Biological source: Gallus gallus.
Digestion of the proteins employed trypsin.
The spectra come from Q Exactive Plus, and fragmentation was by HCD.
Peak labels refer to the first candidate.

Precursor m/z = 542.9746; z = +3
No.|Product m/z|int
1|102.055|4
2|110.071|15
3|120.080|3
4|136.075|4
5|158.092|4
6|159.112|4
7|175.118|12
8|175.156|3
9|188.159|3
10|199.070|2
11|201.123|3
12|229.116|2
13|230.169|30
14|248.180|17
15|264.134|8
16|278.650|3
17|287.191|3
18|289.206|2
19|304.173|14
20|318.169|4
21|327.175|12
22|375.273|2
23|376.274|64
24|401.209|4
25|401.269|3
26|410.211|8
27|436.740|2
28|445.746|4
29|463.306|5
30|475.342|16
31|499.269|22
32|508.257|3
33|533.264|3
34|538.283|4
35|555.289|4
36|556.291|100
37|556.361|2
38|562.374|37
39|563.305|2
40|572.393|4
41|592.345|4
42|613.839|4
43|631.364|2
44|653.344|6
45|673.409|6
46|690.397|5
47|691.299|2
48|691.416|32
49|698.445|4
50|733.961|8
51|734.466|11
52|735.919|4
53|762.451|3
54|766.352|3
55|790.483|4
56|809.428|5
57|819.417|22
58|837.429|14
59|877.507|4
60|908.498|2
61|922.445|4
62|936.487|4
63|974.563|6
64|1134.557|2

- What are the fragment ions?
  y1: 376.274
y2: 475.342
y3: 562.374
y4: 691.416
y5: 790.483
y7: 974.563
b1: 287.191
b3: 499.269
b4: 556.291
b5: 653.344
b7: 837.429
b8: 936.487
y4-18: 673.409
b4-18: 538.283
b7-18: 819.417
b10-18: 1134.557
a7: 809.428
a8: 908.498
internal VE-28: 201.123
internal VE: 229.116
Imm-E: 102.055
cleaved tag: 230.169

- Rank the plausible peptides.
  (tmt)-GPDGPPSVESVK(tmt)
Confidence: 99%

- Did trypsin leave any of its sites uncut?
  Zero missed sites.

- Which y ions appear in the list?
  y1, y2, y3, y4, y5 and y7.

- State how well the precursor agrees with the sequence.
  Taking 542.9750 as the calculated m/z, the error equals -0.7 ppm.

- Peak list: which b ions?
  b1, b3, b4, b5, b7 and b8.